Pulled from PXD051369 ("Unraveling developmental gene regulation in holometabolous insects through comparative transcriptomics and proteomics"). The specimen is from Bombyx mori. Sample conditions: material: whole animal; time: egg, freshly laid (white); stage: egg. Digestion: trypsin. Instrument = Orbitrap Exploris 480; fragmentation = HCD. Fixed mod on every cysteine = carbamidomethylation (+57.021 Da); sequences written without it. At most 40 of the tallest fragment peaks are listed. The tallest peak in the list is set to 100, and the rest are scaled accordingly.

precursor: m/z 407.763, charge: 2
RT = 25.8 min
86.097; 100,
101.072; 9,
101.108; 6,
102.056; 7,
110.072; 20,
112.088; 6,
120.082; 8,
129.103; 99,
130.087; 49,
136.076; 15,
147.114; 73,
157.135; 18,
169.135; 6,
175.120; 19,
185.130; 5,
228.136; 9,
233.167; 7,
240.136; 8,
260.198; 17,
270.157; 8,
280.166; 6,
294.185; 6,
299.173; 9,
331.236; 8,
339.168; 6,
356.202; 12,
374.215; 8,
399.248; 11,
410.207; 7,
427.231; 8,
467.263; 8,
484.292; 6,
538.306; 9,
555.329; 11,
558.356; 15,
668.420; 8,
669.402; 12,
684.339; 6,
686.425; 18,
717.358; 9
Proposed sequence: KQNLALK (99%)
Calculated mass: 813.5072 Da | Protein match: Uncharacterized protein (101746510, A0A8R2DMK0) | Residues: 162-168 | Species: Bombyx mori | Neutral mass: 813.511 Da | Residues whose order the peaks leave open: Q2-L4
Peaks accounted for: 86.097 is L/I immonium, 129.103 is y1-H2O, 147.114 is y1, 130.087 is y1-NH3, 157.135 is int. LA-CO, 686.425 is y6, 260.198 is y2, 669.402 is y6-NH3, 399.248 is parent-NH3²⁺, 555.329 is b5, 299.173 is int. NLA, 538.306 is b5-NH3, 228.136 is int. NL, 101.072 is Q immonium, 427.231 is int. QNLA, 467.263 is b4-NH3, 331.236 is y3, 668.420 is b6, 240.136 is b2-NH3, 101.108 is a1, 484.292 is b4, 185.130 is int. LA